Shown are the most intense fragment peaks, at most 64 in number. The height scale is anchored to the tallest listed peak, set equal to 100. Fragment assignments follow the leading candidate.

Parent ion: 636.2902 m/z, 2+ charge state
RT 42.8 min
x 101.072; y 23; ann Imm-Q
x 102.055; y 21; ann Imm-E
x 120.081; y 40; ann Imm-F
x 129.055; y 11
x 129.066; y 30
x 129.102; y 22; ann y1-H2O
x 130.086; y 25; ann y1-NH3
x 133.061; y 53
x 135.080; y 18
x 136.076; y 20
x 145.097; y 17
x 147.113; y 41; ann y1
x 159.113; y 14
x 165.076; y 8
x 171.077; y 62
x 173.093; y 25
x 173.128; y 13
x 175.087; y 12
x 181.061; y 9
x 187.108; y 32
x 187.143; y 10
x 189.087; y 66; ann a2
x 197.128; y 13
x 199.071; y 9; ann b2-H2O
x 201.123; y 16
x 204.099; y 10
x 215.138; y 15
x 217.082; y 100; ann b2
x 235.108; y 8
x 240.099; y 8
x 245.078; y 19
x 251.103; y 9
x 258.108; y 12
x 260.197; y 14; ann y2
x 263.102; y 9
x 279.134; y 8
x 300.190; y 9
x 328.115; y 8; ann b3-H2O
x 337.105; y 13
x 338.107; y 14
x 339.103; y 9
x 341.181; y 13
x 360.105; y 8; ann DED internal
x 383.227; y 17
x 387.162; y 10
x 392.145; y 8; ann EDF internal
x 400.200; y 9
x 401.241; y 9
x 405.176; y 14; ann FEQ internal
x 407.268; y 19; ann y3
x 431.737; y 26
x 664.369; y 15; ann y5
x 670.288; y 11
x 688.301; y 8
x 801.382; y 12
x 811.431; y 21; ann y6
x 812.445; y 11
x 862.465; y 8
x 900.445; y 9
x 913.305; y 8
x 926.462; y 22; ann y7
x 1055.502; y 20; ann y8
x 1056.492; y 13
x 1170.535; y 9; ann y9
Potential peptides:
- TDEDFEQFIK: confident, 99%
Chemical formula: C57H82N12O21 | Monoisotopic mass: 1270.5717 Da | Precursor mass error: -4.6 ppm | Order not fixed by the main ion series: E6-Q7

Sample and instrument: Protease for the digest: trypsin. Recorded with HCD fragmentation (instrument: Q Exactive HF).